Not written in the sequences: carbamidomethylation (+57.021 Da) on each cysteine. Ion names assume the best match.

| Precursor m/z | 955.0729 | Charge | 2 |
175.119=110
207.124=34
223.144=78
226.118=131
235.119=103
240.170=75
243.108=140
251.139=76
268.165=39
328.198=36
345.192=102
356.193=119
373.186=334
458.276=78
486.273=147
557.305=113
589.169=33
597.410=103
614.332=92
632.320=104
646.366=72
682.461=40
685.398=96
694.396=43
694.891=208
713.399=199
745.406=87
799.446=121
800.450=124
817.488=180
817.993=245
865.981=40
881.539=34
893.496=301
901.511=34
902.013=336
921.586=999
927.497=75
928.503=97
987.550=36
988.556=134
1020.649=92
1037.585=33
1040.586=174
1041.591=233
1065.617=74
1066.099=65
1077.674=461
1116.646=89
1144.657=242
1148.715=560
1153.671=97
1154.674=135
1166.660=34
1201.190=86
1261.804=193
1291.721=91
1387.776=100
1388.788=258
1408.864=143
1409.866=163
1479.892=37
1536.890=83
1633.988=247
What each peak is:
y1 175.12
y5 597.41
y8 921.59
y9 1020.65
y10 1077.67
y11 1148.72
y12 1261.80
y13 1408.86
y14 1479.89
y16 1633.99
y16 2+ 817.49
y17 2+ 881.54
b10 988.56
b3-NH3 356.19
b10-NH3 2+ 486.27
b12-H2O 1166.66
int(PGA) 226.12
int(PGAF) 373.19
int(PGAFIA) 557.31
y16 2+ iso1 817.99
y13 iso1 1409.87
Candidate: FKPGAFIAGVPVQPVLIR
Confidence: very strong
Modifications: none
Elemental formula: C93H149N23O20
Calculated monoisotopic mass: 1908.1349 Da
Precursor error: -1.9 ppm
Explained intensity: 50%
Source protein: Lysophospholipid acyltransferase LPCAT4 (LPCAT4, Q643R3)
Organism: Homo sapiens
Observed mass: 1908.131 Da

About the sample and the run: Organism of origin: Homo sapiens. Ion dissociation was performed by HCD.